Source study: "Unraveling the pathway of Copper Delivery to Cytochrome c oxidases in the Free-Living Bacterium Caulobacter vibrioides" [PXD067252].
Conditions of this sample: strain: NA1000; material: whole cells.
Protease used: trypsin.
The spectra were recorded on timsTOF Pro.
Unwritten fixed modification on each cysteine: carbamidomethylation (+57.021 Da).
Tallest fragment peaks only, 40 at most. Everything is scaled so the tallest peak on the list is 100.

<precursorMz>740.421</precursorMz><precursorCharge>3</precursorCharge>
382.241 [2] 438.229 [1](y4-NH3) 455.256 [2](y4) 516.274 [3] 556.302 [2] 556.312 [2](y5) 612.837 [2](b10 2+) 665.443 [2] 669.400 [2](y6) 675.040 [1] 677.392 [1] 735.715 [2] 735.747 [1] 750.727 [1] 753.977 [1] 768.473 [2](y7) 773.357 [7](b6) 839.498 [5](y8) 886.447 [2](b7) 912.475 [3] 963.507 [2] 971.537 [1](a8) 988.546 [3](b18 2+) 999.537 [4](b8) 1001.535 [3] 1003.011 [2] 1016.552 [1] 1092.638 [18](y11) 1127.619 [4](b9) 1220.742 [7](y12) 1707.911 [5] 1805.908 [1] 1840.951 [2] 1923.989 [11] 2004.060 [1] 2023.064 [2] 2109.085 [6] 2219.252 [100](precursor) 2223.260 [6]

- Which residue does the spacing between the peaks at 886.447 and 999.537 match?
  Measured gap 113.090 versus residue mass 113.084: a match to leucine or isoleucine (L/I).

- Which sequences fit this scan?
  IRDWSDLIKPGVAVITPNPK
Estimated probability: 99%

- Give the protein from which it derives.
  ABC-type sulfate transport system, periplasmic component (CCNA_00288, A0A0H3C475), residues 148 to 167.

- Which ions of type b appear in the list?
  b6, b7, b8, b9, b10 and b18.

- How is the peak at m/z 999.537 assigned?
  At m/z 999.537: b8, corresponding to the first 8 residues (IRDWSDLI), charge 1+.